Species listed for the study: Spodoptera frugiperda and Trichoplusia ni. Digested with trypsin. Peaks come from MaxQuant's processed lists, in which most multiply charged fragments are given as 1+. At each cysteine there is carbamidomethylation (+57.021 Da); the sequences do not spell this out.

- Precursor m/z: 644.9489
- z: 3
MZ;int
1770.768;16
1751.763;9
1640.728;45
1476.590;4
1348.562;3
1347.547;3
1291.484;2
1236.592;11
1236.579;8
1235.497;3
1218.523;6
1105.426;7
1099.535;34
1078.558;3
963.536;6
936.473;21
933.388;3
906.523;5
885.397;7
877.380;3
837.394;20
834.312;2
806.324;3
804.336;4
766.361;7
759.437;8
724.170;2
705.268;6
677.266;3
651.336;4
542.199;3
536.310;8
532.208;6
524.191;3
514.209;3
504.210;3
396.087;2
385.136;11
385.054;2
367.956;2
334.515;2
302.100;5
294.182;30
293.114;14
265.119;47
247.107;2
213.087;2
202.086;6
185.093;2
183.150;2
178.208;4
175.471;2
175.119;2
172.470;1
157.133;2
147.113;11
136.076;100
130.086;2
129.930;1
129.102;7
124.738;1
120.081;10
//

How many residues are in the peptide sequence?
It has 16 residues.

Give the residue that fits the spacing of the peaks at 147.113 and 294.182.
Between the peaks lies a gap of 147.069, matching phenylalanine (F), for which the residue mass is 147.068.

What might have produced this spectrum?
YEGDMTHYVADDLEFK
How sure: 0.99

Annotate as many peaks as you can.
imm. F 120.08; y1-H2O 129.10; y1-NH3 130.09; imm. Y 136.08; y1 147.11; a2 265.12; b2 293.11; y2 294.18; internal EGD 302.10; y4 536.31; y5 651.34; y6 766.36; b7 834.31; y7 837.39; y15++ 885.40; y8 936.47; y9 1099.54; y10 1236.59; y14 1640.73; y15-H2O 1751.76

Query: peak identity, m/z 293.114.
m/z 293.114 represents b2, namely the first 2 residues (YE), charge 1+.